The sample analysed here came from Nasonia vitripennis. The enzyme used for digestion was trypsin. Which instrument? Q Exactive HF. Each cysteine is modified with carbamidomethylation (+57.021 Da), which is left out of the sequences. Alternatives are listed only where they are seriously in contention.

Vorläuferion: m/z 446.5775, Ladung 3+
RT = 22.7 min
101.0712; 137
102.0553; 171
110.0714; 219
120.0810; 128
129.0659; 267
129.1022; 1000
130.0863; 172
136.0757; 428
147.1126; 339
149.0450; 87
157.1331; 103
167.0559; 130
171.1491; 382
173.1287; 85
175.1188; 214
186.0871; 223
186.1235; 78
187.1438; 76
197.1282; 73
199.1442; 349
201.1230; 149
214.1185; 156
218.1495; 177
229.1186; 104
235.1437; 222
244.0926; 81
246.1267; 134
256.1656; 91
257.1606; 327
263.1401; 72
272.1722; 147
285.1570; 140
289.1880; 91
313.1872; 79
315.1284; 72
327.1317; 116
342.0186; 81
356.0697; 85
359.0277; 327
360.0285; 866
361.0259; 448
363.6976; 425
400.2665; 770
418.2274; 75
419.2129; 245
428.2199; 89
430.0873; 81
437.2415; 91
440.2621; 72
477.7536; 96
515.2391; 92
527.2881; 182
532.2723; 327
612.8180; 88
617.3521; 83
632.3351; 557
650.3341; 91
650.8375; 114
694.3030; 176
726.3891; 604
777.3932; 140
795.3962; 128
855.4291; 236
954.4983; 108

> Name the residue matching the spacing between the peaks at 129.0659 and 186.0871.
Subtraction gives 57.0212, which matches the residue mass of glycine (G) (57.0215).

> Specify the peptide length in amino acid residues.
13 residues long.

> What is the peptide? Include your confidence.
AGGVVVEPNDPRK, probability 99%

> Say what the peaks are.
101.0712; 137 a2
102.0553; 171 Imm-E
110.0714; 219 ?
120.0810; 128 ?
129.0659; 267 b2
129.1022; 1000 y1-H2O
130.0863; 172 y1-NH3
136.0757; 428 ?
147.1126; 339 y1
149.0450; 87 ?
157.1331; 103 ?
167.0559; 130 ?
171.1491; 382 ?
173.1287; 85 ?
175.1188; 214 ?
186.0871; 223 b3
186.1235; 78 ?
187.1438; 76 ?
197.1282; 73 ?
199.1442; 349 ?
201.1230; 149 ?
214.1185; 156 GGV internal
218.1495; 177 ?
229.1186; 104 ?
235.1437; 222 ?
244.0926; 81 ?
246.1267; 134 ?
256.1656; 91 GVV internal
257.1606; 327 a4
263.1401; 72 ?
272.1722; 147 ?
285.1570; 140 b4
289.1880; 91 ?
313.1872; 79 GGVV internal
315.1284; 72 ?
327.1317; 116 PND internal
342.0186; 81 ?
356.0697; 85 ?
359.0277; 327 ?
360.0285; 866 ?
361.0259; 448 ?
363.6976; 425 y6^2
400.2665; 770 y3
418.2274; 75 ?
419.2129; 245 y7-H2O^2
428.2199; 89 y7^2
430.0873; 81 ?
437.2415; 91 ?
440.2621; 72 ?
477.7536; 96 y8^2
515.2391; 92 ?
527.2881; 182 y9^2
532.2723; 327 ?
612.8180; 88 ?
617.3521; 83 ?
632.3351; 557 ?
650.3341; 91 ?
650.8375; 114 ?
694.3030; 176 ?
726.3891; 604 y6
777.3932; 140 ?
795.3962; 128 ?
855.4291; 236 y7
954.4983; 108 y8
Another precursor seems to contribute: GTKYDELNEAAK, 3+, precursor 446.89. Ions: y2 218.1495, y3 289.1880, y4 418.2274, y5 532.2723, b6 694.3030